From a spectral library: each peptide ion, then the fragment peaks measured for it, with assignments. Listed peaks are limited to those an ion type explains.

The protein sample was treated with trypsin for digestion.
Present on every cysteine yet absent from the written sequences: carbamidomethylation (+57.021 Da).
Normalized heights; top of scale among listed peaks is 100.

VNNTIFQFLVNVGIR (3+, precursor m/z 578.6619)
120.081 81 imm. F
175.119 13 y1
214.120 8 b2
276.134 9 internal FQ
328.199 5 y3-NH3
345.224 25 y3
411.202 9 b4-H2O
429.205 19 b4
524.286 13 b5-H2O
536.287 7 internal IFQF
542.302 5 b5
558.334 74 y5
657.407 100 y6
770.492 35 y7
800.397 10 b7-NH3
917.555 40 y8
947.475 8 b8-NH3
Reliability: confident

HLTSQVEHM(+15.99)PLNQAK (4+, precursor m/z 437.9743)
129.103 13 y1-H2O
130.087 9 y1-NH3
147.114 9 y1
218.151 8 y2
223.156 39 a2
243.109 12 internal NQ
249.099 11 internal EH-H2O
251.151 100 b2
267.110 8 internal EH
329.183 9 y3-NH3
334.189 7 b3-H2O
352.198 15 b3
366.178 11 internal VEH
396.136 8 internal EHM(+15.99)-H2O
414.142 9 internal EHM(+15.99)
421.222 14 b4-H2O
443.227 14 y4-NH3
458.223 8 b8-NH3++
460.250 83 y4
466.734 9 b8++
477.745 10 y8++
533.258 14 y9-H2O++
567.288 11 b5
573.334 10 y5
670.388 52 y6
817.414 8 y7
Reliability: confident

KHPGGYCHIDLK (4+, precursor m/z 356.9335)
110.072 70 imm. H
125.071 4 b2-NH3++
129.103 61 y1-H2O
130.087 31 y1-NH3
133.043 8 imm. C(cam)
136.076 45 imm. Y
147.113 48 y1
155.082 5 internal PG
202.109 5 b4-NH3++
242.187 9 y2-H2O
249.135 100 b2-NH3
260.197 79 y2
266.162 8 b2
298.099 9 internal CH
366.178 8 internal HID
375.225 15 y3
411.182 4 internal CHI
460.230 14 b5-NH3
460.696 4 b8-NH3++
488.309 13 y4
526.208 19 internal CHID
625.368 8 y5
672.257 16 internal PGGYCH
1062.502 9 y9
1148.500 5 b10-NH3
1159.557 6 y10
Reliability: confident